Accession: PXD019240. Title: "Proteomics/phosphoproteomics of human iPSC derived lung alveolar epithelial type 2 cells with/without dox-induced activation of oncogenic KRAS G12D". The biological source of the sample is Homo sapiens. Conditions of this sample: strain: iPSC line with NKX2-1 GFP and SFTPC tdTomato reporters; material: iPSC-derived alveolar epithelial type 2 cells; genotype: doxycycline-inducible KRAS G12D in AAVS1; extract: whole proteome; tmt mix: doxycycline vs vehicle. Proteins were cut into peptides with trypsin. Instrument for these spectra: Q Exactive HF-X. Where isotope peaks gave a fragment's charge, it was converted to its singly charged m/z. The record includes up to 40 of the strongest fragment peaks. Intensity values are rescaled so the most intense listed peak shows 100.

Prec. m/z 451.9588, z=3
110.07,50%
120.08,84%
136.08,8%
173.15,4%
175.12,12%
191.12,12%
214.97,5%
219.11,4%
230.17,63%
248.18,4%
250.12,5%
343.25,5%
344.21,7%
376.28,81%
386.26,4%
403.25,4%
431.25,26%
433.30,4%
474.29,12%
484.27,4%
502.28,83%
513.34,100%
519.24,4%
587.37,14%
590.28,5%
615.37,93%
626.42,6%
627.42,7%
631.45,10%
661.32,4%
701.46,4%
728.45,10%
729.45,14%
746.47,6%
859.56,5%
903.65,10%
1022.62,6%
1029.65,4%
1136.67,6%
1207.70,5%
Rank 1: (tmt)-NSALIIHK(tmt), 99%
Elemental formula: C56[13C]8H110N14[15N]2O15; Theoretical neutral mass: 1352.8546 Da; Mass error: +0.0 ppm; Share of listed intensity explained: 70%; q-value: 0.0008; Species: Homo sapiens; Precursor neutral mass: 1352.855 Da; Residues the ladder does not order: none
Interpreted peaks: immonium H at 110.07, cleaved tag at 230.17, b1 at 344.21, y1 at 376.28, a2 at 403.25, b2 at 431.25, a3 at 474.29, b3-H2O at 484.27, b3 at 502.28, y2 at 513.34, a4 at 587.37, b4 at 615.37, y3 at 626.42, b5 at 728.45